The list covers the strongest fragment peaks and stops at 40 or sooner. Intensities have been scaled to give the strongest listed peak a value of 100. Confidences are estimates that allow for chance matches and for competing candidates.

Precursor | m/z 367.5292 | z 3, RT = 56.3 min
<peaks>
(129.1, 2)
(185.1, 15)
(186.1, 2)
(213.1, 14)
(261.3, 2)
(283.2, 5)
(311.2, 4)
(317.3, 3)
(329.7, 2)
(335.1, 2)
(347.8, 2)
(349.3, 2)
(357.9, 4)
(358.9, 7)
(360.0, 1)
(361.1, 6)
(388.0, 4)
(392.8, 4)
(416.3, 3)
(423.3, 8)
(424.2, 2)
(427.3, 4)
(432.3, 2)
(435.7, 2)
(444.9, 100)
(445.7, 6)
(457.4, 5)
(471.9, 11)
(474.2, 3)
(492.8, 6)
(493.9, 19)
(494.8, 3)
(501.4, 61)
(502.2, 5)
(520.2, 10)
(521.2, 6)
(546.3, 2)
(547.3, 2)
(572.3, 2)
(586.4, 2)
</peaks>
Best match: VLGHFN[Deamidated]DIGK
Match probability: 95%
Runners-up: -
Modified residues: deamidation on N6; Elemental formula: C50H77N13O15; Calculated mass: 1099.5662 Da; Precursor mass error: -0.4 ppm; Backbone bonds with an ion: 5 of 9
Fragment matches: 444.9: y(8)++ | 501.4: y(9)++ | 185.1: a(2)+ | 213.1: b(2)+ | 392.8: b(7)++ | 317.3: y(3)+ | 416.3: y(7)++ | 347.8: y(6)++

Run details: Species: Magallana gigas. Enzymatic digestion was performed using trypsin. Precursor fragmentation: CID. Expect fragment mass errors of up to 0.5 m/z.